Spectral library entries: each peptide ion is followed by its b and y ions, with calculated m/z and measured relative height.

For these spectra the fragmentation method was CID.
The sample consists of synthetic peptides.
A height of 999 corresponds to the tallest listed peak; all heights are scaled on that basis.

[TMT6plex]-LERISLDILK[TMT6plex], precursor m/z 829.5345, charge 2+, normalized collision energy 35
343.254 20 b1
376.276 250 y1
472.297 50 b2
489.360 120 y2
528.816 80 b7^2+
585.358 70 b8^2+
593.890 240 y8^2+
602.444 899 y3
628.398 70 b3
641.900 30 b9^2+
658.411 20 y9^2+
717.471 80 y4
741.482 50 b4
917.587 60 y6
941.598 60 b6
1030.671 90 y7
1056.625 999 b7
1169.709 80 b8
1186.772 30 y8
1282.793 160 b9
1315.815 20 y9

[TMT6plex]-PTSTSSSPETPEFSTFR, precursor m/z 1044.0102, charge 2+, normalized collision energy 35
423.235 100 y3
428.271 100 b2
510.267 67 y4
515.303 266 b3
557.264 67 y9^2+
616.350 400 b4
649.307 100 y11^2+
657.336 599 y5
703.382 366 b5
786.378 67 y6
786.862 33 y14^2+
790.414 433 b6
830.378 33 y15^2+
877.446 932 b7
880.902 33 y16^2+
883.431 766 y7
974.499 67 b8
984.479 932 y8
1103.542 699 b9
1204.589 699 b10
1210.574 999 y10
1297.606 333 y11
1384.638 300 y12
1430.685 500 b12
1471.670 300 y13
1572.718 133 y14
1577.753 100 b13
1659.750 166 y15
1664.785 33 b14
1760.797 100 y16
1765.833 33 b15
1912.901 233 b16

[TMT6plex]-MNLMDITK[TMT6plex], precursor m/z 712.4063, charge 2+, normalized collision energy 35
361.211 100 b1
376.276 190 y1
475.254 200 b2
477.323 210 y2
588.338 230 b3
590.407 789 y3
705.434 110 y4
719.378 80 b4
834.405 999 b5
836.475 290 y5
947.489 160 b6
949.559 120 y6
1048.537 100 b7
1063.602 220 y7

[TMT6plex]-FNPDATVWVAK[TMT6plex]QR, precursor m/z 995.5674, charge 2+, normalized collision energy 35
377.239 230 b1
491.282 450 b2
558.348 10 y7^2+
588.334 80 b3
644.390 370 y9^2+
660.435 100 y3
701.904 20 y10^2+
703.361 999 b4
731.473 220 y4
750.430 140 y11^2+
774.398 140 b5
807.452 210 y12^2+
830.541 140 y5
844.482 70 b11^2+
875.446 150 b6
908.512 130 b12^2+
974.514 300 b7
1016.620 330 y6
1115.689 150 y7
1160.594 110 b8
1216.736 150 y8
1259.662 110 b9
1287.773 979 y9
1330.699 40 b10
1402.800 60 y10
1499.853 579 y11
1613.896 260 y12
1687.957 20 b11
1816.016 90 b12

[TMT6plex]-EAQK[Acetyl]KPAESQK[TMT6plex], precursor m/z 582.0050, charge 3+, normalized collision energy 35
296.187 20 y3^2+
360.708 20 y4^2+
364.711 20 b4^2+
376.276 310 y1
428.758 859 b5^2+
444.753 699 y6^2+
477.285 70 b6^2+
504.334 210 y2
508.801 30 y7^2+
512.803 180 b7^2+
558.308 30 b3
591.366 350 y3
593.853 20 y8^2+
620.840 90 b9^2+
657.883 20 y9^2+
684.870 80 b10^2+
720.409 180 y4
728.414 20 b4
791.446 60 y5
856.509 250 b5
888.499 999 y6

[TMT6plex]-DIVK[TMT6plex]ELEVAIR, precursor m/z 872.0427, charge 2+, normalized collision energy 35
345.197 70 b1
359.240 20 y3
458.309 200 y4
522.329 40 b5^2+
557.350 30 b3
578.871 30 b6^2+
587.351 30 y5
593.871 20 y8^2+
643.392 210 b7^2+
692.926 160 b8^2+
700.435 999 y6
728.445 320 b9^2+
784.987 160 b10^2+
829.478 80 y7
914.608 60 b4
1043.650 110 b5
1156.734 40 b6
1186.736 60 y8
1285.804 190 y9
1384.845 40 b8
1398.888 50 y10
1455.882 50 b9
1568.966 60 b10

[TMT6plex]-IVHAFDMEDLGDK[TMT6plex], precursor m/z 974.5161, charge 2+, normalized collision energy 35
343.254 340 b1
376.276 779 y1
442.323 509 b2
456.761 20 b6^2+
491.303 60 y2
548.324 180 y3
579.382 440 b3
644.316 20 b9^2+
649.810 20 y9^2+
650.419 350 b4
661.408 959 y4
700.858 30 b10^2+
753.858 150 y11^2+
776.435 280 y5
786.882 20 b12^2+
797.487 270 b5
803.393 100 y12^2+
905.478 150 y6
912.514 999 b6
1036.518 899 y7
1043.555 140 b7
1151.545 320 y8
1172.597 190 b8
1287.624 859 b9
1298.614 490 y9
1369.651 490 y10
1400.708 130 b10
1457.730 50 b11
1506.710 500 y11
1572.757 679 b12
1605.778 240 y12

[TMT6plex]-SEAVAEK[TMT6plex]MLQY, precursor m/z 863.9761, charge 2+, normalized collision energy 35
310.140 20 y2
317.202 30 b1
446.245 100 b2
517.282 90 b3
587.348 120 b7^2+
616.350 100 b4
652.868 290 b8^2+
687.387 80 b5
709.410 460 b9^2+
773.439 999 b10^2+
816.430 110 b6
911.522 100 y5
1040.565 70 y6
1111.602 140 y7
1173.688 30 b7
1210.670 60 y8
1281.707 70 y9
1304.728 20 b8
1410.750 20 y10
1417.812 30 b9